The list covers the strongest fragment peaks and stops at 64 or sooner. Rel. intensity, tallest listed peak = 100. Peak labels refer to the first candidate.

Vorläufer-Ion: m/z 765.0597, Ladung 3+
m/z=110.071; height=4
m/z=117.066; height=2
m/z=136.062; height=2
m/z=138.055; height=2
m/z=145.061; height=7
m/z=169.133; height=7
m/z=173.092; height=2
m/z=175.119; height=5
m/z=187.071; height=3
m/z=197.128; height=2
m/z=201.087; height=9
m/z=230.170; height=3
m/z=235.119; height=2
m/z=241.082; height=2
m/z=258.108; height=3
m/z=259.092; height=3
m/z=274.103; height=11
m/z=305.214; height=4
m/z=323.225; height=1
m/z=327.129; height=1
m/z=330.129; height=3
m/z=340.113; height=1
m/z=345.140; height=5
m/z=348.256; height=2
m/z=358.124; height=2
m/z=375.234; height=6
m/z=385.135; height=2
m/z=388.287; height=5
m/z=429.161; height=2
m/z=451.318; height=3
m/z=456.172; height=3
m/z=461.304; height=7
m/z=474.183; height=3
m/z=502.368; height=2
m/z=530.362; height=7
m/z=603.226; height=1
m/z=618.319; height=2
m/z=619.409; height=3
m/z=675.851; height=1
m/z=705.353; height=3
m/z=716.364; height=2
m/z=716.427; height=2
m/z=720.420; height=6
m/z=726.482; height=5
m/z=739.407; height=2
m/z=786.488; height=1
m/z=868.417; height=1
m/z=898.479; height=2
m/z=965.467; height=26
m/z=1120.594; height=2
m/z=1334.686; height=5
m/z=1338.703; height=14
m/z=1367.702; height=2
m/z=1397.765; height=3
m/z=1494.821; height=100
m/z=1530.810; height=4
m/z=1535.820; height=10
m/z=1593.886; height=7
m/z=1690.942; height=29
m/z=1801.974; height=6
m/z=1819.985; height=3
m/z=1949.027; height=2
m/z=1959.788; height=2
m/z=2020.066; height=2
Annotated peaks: 175.12 is y1+ +R, 375.23 is y3+ +LS, 618.32 is y5+ +QD, 705.35 is y6+ +S, 868.42 is y7+ +Y, 965.47 is y8+ +P, 1397.77 is y9+ +K(tmtpro), 1494.82 is y10+ +P, 1593.89 is y11+ +V, 1690.94 is y12+ +P, 1819.99 is y13+ +E, 1949.03 is y14+ +E, 2020.07 is y15+ +A, 145.06 is b2+ +SG, 274.10 is b3+ +E, 345.14 is b4+ +A, 474.18 is b5+ +E, 603.23 is b6+ +E, 739.41 is y10-NH3++, 1801.97 is y13-H2O+, 327.13 is b4-H2O+, 456.17 is b5-H2O+, 117.07 is a2+, 169.13 is internal PV-CO, 173.09 is internal EA-CO, 187.07 is internal GE, 197.13 is internal PV, 201.09 is internal EA, 241.08 is internal EE-H2O, 258.11 is internal GEA, 259.09 is internal EE, 330.13 is internal EAE, 502.37 is internal PK(tmtpro)-CO, 530.36 is internal PK(tmtpro), 726.48 is internal PVPK(tmtpro), 305.21 is whole tag
Candidate: SGEAEEPVPK(tmtpro)PYSQDLSR - very high, 99%
Modifications: a TMTpro tag on K10 | Calculated monoisotopic mass: 2292.1558 Da | Source protein: Protein bassoon (Bsn, O88778) | Precursor neutral mass: 2292.157 Da

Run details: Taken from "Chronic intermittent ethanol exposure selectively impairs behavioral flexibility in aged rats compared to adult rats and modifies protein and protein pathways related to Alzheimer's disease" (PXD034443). The material is from Rattus norvegicus. Sample conditions: material: hippocampus; time: aged (70 weeks old at start); extract: phosphopeptide enrichment; tmt mix: ethanol gavage and water gavage rats; fraction: 4. Peptides were generated by digestion with trypsin. MS/MS acquired on Q Exactive HF.